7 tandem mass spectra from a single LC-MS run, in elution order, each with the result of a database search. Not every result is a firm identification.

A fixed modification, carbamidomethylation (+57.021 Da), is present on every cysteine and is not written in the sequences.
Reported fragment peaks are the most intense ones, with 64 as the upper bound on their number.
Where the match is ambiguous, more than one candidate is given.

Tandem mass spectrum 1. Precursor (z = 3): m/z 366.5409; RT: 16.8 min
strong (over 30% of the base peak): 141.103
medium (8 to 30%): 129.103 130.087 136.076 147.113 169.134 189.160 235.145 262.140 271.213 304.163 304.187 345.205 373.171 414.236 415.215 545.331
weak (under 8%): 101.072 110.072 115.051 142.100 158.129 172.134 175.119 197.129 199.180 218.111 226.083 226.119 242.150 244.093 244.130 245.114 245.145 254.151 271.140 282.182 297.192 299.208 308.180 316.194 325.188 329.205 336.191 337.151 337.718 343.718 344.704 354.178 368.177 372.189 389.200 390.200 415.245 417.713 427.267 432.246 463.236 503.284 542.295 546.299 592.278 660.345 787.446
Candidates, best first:
1. PVGALNK[+114.0429]ER 90%
Protein's organism: Homo sapiens | Residues the ladder does not order: P1-V2
Ion assignments: 169.134: a2, 175.119: y1, 197.129: b2, 254.151: b3, 297.192: a4, 304.163: y2, 325.188: b4, 546.299: y3, 660.345: y4

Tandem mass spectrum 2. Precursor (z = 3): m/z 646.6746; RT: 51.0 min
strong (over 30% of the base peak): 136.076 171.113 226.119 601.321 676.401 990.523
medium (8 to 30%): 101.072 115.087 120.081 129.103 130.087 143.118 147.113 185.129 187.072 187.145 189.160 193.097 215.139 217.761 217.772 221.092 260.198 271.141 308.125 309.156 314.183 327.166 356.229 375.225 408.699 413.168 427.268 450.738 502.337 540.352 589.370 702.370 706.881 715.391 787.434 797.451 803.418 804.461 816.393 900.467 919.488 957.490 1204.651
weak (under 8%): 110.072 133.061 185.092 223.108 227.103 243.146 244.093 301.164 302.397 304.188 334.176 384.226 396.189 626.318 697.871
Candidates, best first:
1. IGYSSPQTLADQSSK[+114.0429]IK via the M+1 peak 99%
Protein's organism: Homo sapiens | Residues the ladder does not order: I1-G2, P6-Q7, T8-L9
Ion assignments: 101.072: immonium Q, 129.103: y1-H2O, 130.087: y1-NH3, 136.076: immonium Y, 143.118: a2, 147.113: y1, 171.113: b2, 185.092: internal-SP, 185.129: internal-LA, 187.072: internal-AD, 187.145: internal-TL-CO, 193.097: internal-GY-CO, 215.139: internal-TL, 221.092: internal-GY, 226.119: internal-PQ, 244.093: internal-DQ, 260.198: y2, 308.125: internal-GYS, 309.156: internal-PQT-H2O, 327.166: internal-PQT, 334.176: b3, 356.229: internal-K[+114.0429]I, 502.337: y3, 589.370: y4, 626.318: internal-PQTLAD, 676.401: y5, 706.881: y12-NH3(2+), 715.391: y12(2+), 787.434: y6-NH3, 804.461: y6, 816.393: b8-H2O, 919.488: y7, 990.523: y8, 1204.651: y10

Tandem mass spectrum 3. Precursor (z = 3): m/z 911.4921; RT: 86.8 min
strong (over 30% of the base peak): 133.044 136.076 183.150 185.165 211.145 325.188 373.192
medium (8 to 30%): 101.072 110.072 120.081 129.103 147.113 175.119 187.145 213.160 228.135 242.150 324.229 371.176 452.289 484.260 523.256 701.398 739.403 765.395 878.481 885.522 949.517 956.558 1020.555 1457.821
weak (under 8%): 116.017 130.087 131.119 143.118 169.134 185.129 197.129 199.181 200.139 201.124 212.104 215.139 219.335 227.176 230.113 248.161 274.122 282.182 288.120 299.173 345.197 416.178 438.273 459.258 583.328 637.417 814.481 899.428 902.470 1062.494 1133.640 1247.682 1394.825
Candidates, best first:
1. VLCPIIQTADYPINLAAIK[+114.0429]M[+15.9949]QTK via the M+1 peak 99%
Residues the ladder does not order: V1-L2, P4-I5, I6-Y11, P12-I13, M20-Q21
Ion assignments: 101.072: immonium Q, 129.103: y1-H2O, 130.087: y1-NH3, 133.044: immonium C(cam), 136.076: immonium Y, 147.113: y1, 185.165: a2, 213.160: b2, 248.161: y2, 288.120: internal-TAD, 299.173: internal-NLA, 324.229: internal-PII, 325.188: internal-PIN, 345.197: a3, 371.176: internal-LCP, 373.192: b3, 416.178: internal-QTAD, 438.273: internal-PINL, 452.289: internal-PIIQ, 459.258: y4-CH4SO, 484.260: internal-LCPI, 523.256: y4, 583.328: b5, 701.398: y5-CH4SO, 765.395: y5, 814.481: y6-CH4SO, 878.481: y6, 885.522: y7-CH4SO, 949.517: y7, 956.558: y8-CH4SO, 1020.555: y8, 1133.640: y9, 1247.682: y10, 1457.821: y12

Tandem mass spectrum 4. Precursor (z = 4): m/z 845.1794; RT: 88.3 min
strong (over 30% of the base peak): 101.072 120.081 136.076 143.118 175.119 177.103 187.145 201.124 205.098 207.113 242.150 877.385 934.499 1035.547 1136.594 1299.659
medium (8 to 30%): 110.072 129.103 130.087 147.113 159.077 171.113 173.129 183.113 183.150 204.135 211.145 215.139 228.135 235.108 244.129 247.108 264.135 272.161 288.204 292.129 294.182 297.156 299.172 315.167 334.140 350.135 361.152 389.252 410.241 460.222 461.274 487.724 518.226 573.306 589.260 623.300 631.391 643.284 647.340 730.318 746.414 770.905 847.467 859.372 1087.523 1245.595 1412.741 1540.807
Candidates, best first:
1. SFDVGHSFPITGIQYSVGALYTTSTDK[+114.0429]TIR via the M+2 peak 98%
Protein's organism: Homo sapiens | Residues the ladder does not order: S1-F2, V4-H6, T11-G12, I13-V17, G18-A19
Ion assignments: 101.072: immonium Q, 110.072: immonium H, 120.081: immonium F, 136.076: immonium Y, 143.118: internal-GI-CO, 159.077: internal-TG, 171.113: internal-GI, 175.119: y1, 183.150: internal-PI-CO, 187.145: internal-IT-CO, 207.113: a2, 211.145: internal-PI, 215.139: internal-IT, 228.135: internal-VGA, 235.108: b2, 242.150: internal-IQ, 244.129: internal-SVG, 264.135: internal-QY-CO, 272.161: internal-ITG, 288.204: y2, 292.129: internal-QY, 299.172: internal-GIQ, 315.167: internal-SVGA, 350.135: b3, 389.252: y3, 487.724: b9(2+), 623.300: b12(2+), 631.391: y4, 643.284: b6, 730.318: b7, 746.414: y5, 770.905: y13(2+), 847.467: y6, 859.372: b8-H2O, 877.385: b8, 934.499: y7, 1035.547: y8, 1087.523: b10, 1136.594: y9, 1245.595: b12, 1299.659: y10, 1412.741: y11, 1540.807: y13

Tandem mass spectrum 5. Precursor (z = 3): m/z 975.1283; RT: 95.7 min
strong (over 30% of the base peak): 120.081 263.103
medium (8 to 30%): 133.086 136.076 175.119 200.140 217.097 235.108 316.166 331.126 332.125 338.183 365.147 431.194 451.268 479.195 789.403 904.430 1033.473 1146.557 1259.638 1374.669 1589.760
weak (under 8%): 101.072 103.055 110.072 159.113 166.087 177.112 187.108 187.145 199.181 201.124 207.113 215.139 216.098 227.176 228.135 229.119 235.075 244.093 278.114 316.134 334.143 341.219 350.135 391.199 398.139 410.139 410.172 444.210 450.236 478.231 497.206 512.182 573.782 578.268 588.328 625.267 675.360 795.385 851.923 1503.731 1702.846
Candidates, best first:
1. FDFSVM[+15.9949]SYNILSQDLLEDNSHLYR via the M+1 peak 98%
Protein's organism: Homo sapiens | Residues the ladder does not order: F1-D2, V5-I10, S12-Q13
Ion assignments: 101.072: immonium Q, 110.072: immonium H, 120.081: immonium F, 136.076: immonium Y, 159.113: internal-SV-CO, 175.119: y1, 187.108: internal-SV, 199.181: internal-IL-CO, 200.140: internal-NI-CO, 201.124: internal-LS, 216.098: internal-SQ, 227.176: internal-IL, 228.135: internal-NI, 229.119: internal-DL, 235.075: internal-M[+15.9949]S, 235.108: a2, 244.093: internal-QD, 263.103: b2, 278.114: internal-YN, 316.134: internal-SVM[+15.9949]-H2O, 331.126: internal-SQD, 332.125: internal-DFS-H2O, 334.143: internal-SVM[+15.9949], 338.183: y2, 341.219: internal-NIL, 350.135: internal-DFS, 365.147: internal-SYN, 391.199: internal-YNI, 398.139: internal-M[+15.9949]SY, 410.172: b3, 444.210: y7-NH3(2+), 451.268: y3, 478.231: internal-SYNI, 479.195: b4-H2O, 497.206: b4, 512.182: internal-M[+15.9949]SYN, 573.782: y9(2+), 578.268: b5-H2O, 588.328: y4, 675.360: y5, 789.403: y6, 795.385: y13(2+), 851.923: y14(2+), 904.430: y7, 1033.473: y8, 1146.557: y9, 1259.638: y10, 1374.669: y11, 1589.760: y13, 1702.846: y14

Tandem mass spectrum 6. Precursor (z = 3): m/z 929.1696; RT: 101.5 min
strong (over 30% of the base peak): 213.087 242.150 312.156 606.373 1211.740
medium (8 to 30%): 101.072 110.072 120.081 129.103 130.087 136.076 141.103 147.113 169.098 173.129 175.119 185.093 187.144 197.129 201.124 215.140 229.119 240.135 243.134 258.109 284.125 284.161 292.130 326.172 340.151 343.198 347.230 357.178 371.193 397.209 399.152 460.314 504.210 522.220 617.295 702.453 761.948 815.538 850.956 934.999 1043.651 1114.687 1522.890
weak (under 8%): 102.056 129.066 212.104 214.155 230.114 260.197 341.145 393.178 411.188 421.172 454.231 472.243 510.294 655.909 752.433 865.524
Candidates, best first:
1. GAIETYQ[+0.9840]EVASLPDVPADLLK[+114.0429]LSLK 70%
2. GAIETYQEVASLPDVPADLLK[+114.0429]LSLK via the M+1 peak 20%
The 1 Da shift has two readings: isotope or deamidation.
Protein's organism: Homo sapiens
Ion assignments (first sequence): 101.072: a2, 102.056: immonium E, 129.066: b2, 129.103: y1-H2O, 130.087: y1-NH3, 136.076: immonium Y, 141.103: internal-PA-CO, 147.113: y1, 169.098: internal-PA, 173.129: internal-SL-CO, 185.093: internal-PD-CO, 197.129: internal-VP, 201.124: internal-SL, 213.087: internal-PD, 214.155: a3, 215.140: internal-IE-CO, 229.119: internal-EV, 242.150: b3, 243.134: internal-IE, 260.197: y2, 284.125: internal-PAD, 312.156: internal-PDV, 326.172: internal-LPD, 343.198: a4, 347.230: y3, 371.193: b4, 397.209: internal-PADL, 454.231: b5-H2O, 460.314: y4, 472.243: b5, 510.294: internal-PADLL, 606.373: y10(2+), 617.295: b6-H2O, 655.909: y11(2+), 702.453: y5, 752.433: internal-PADLLK[+114.0429], 761.948: y13(2+), 815.538: y6, 1043.651: y8, 1114.687: y9, 1211.740: y10, 1522.890: y13

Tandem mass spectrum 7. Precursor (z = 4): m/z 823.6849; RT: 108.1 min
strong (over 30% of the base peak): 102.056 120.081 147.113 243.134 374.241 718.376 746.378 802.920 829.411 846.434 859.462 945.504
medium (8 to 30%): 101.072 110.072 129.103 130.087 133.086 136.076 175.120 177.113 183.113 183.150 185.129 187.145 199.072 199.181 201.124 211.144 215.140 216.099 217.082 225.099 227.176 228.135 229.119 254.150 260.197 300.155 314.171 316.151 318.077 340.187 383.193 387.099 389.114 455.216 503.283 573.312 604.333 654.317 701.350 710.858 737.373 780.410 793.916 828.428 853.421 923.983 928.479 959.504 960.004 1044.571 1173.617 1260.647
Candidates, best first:
1. HSLK[+114.0429]EGSPLEDLALLEALSEVVQNTENLK via the M+1 peak 99%
Protein's organism: Homo sapiens | Residues the ladder does not order: H1-S2, L3-S7, P8-D11
Ion assignments: 101.072: immonium Q, 102.056: immonium E, 110.072: immonium H, 129.103: y1-H2O, 130.087: y1-NH3, 147.113: y1, 183.113: internal-SL-H2O, 183.150: internal-PL-CO, 185.129: internal-LA, 199.072: internal-SE-H2O, 199.181: internal-LL-CO, 201.124: internal-SL, 211.144: internal-PL, 215.140: internal-LE-CO, 216.099: internal-NT, 217.082: internal-SE, 225.099: b2, 227.176: internal-LL, 228.135: internal-VQ, 229.119: internal-DL, 243.134: internal-LE, 260.197: y2, 300.155: internal-DLA, 314.171: internal-LEA, 316.151: internal-SEV, 340.187: internal-PLE, 374.241: y3, 455.216: internal-PLED, 503.283: y4, 573.312: b15(3+), 604.333: y5, 654.317: b11(2+), 701.350: y6-NH3, 710.858: b12(2+), 718.376: y6, 737.373: b13-H2O(2+), 746.378: b13(2+), 793.916: b14-H2O(2+), 802.920: b14(2+), 828.428: y7-H2O, 829.411: y7-NH3, 846.434: y7, 853.421: b7, 859.462: b15(2+), 923.983: b16(2+), 928.479: y8-NH3, 945.504: y8, 959.504: b17(2+), 960.004: b17(2+) isotope, 1044.571: y9, 1173.617: y10, 1260.647: y11

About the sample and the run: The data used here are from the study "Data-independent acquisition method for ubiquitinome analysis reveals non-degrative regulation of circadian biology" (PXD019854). Sample species: Homo sapiens. The sample: strain: U2OS; material: cells; treatment: MG132 (proteasome inhibitor); dose: 10 µM; time: 4 h; medium: DMEM with 10% fetal bovine serum; extract: diGly (K-ε-GG) antibody enrichment; fraction: pool P2. Digestion: trypsin. MS instrument: Q Exactive | fragmentation: HCD.